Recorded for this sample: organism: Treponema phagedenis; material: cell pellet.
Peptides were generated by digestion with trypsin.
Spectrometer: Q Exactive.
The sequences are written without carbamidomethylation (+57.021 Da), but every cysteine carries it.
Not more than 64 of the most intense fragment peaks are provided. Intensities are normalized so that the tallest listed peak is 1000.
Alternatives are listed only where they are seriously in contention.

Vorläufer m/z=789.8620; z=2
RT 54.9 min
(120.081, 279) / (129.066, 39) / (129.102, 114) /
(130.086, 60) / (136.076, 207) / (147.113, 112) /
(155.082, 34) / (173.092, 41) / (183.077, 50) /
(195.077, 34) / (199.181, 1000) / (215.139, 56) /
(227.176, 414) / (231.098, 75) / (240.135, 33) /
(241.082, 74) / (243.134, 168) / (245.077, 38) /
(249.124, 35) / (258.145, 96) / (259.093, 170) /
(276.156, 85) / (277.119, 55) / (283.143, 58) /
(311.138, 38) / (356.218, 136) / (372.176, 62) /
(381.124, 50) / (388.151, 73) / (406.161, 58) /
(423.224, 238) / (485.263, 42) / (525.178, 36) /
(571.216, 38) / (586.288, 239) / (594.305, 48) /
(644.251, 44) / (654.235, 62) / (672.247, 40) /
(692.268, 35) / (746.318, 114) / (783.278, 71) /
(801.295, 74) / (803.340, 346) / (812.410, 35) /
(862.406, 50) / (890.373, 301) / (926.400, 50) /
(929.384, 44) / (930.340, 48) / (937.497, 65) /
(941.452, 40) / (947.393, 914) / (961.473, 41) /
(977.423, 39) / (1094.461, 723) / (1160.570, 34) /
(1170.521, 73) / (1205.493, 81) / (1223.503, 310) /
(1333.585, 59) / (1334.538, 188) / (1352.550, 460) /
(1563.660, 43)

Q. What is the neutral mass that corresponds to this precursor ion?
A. With 1.00728 as the proton mass, (m/z − 1.00728) × 2 = 1577.709 Da.

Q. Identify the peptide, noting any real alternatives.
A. LIEEFGSGCYFEK
Estimated confidence: confident
Alternatives: nothing close

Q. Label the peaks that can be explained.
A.
147.113: y1
276.156: y2
423.224: y3
586.288: y4
746.318: y5
803.340: y6
890.373: y7
947.393: y8
1094.461: y9
1223.503: y10
1352.550: y11
227.176: b2
356.218: b3
485.263: b4
129.102: y1-H2O
130.086: y1-NH3
258.145: y2-H2O
929.384: y8-H2O
1205.493: y10-H2O
1334.538: y11-H2O
199.181: a2
215.139: internal IE-CO
231.098: internal EE-CO
241.082: internal EE-H2O
243.134: internal IE
249.124: internal EF-CO
259.093: internal EE
277.119: internal EF
283.143: internal YF-CO
311.138: internal YF
372.176: internal IEE
381.124: internal GCY
388.151: internal EEF-H2O
406.161: internal EEF
120.081: imm F
136.076: imm Y
Probable second peptide in the scan: EAGADDEADYYNDEAFHFYK (3+, m/z 790.66): y4 594.305, y6 812.410, y7 941.452, y9 1170.521, y10 1333.585